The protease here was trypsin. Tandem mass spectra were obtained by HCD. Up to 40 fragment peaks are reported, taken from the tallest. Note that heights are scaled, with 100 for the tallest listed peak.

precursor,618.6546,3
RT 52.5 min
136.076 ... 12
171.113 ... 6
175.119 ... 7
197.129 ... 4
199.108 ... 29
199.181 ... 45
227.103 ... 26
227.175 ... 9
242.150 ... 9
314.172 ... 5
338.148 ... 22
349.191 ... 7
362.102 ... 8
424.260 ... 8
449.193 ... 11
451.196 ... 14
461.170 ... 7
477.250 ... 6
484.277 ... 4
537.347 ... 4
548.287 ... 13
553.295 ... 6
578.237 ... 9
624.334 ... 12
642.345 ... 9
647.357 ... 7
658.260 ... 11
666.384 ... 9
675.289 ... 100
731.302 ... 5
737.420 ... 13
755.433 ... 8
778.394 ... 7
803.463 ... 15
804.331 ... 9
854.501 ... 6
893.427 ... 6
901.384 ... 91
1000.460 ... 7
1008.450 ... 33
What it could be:
  LGALEASIVVPEPEC[+57.0215]NR, 0.99
PTMs: carbamidomethylation on C15 | Molecular formula: C79H132N22O27S | Theoretical neutral mass: 1852.9353 Da | Mass error: +3.6 ppm | Cleavages seen: 12 of 16 | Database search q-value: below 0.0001
Fragment matches:
171.113 → b2
175.119 → y1
197.129 → int(VP)
199.108 → int(PE-CO)
227.103 → int(PE)
242.150 → b3
314.172 → int(ALE)
338.148 → y5^2
449.193 → y3
451.196 → y7^2
484.277 → b5
578.237 → y4
624.334 → b7-H2O
642.345 → b7
658.260 → y5-NH3
675.289 → y5
737.420 → b8-H2O
755.433 → b8
804.331 → y6
854.501 → b9
901.384 → y7
1000.460 → y8